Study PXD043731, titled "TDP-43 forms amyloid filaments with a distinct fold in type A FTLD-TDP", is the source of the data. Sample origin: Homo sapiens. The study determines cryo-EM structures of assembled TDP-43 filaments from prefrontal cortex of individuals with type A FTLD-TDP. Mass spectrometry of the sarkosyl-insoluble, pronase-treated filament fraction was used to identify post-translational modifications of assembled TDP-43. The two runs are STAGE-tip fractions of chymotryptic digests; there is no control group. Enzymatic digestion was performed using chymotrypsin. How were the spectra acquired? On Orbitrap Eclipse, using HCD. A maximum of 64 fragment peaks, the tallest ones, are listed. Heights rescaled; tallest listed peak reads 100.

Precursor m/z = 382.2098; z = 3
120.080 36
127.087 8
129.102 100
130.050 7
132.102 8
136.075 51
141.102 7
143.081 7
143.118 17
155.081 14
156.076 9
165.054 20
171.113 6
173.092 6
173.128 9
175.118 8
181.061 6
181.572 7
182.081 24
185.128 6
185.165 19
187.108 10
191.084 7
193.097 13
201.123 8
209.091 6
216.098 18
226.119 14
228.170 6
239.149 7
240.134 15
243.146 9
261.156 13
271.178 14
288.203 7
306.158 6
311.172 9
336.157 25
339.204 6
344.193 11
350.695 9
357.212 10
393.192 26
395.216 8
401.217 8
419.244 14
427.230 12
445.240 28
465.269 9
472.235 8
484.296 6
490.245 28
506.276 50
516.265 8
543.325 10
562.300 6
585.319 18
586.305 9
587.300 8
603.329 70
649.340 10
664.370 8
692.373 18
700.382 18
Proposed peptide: SQKTPPSMRL
Probability correct: 0.99
Formula: C48H85N15O15S; Mass error: +0.5 ppm; Explained intensity: 33%; Bond coverage: 8 of 9; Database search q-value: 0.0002; Order not fixed by the main ion series: S1-Q2
Fragment matches: y1 132.102 | y2 288.203 | y3 419.244 | y4 506.276 | y5 603.329 | y6 700.382 | y6++ 350.695 | y7++ 401.217 | y8++ 465.269 | b2 216.098 | b3 344.193 | b4 445.240 | y2-NH3 271.178 | y5-H2O 585.319 | y5-NH3 586.305 | b4-H2O 427.230 | b6-H2O++ 311.172 | internal PSMR 472.235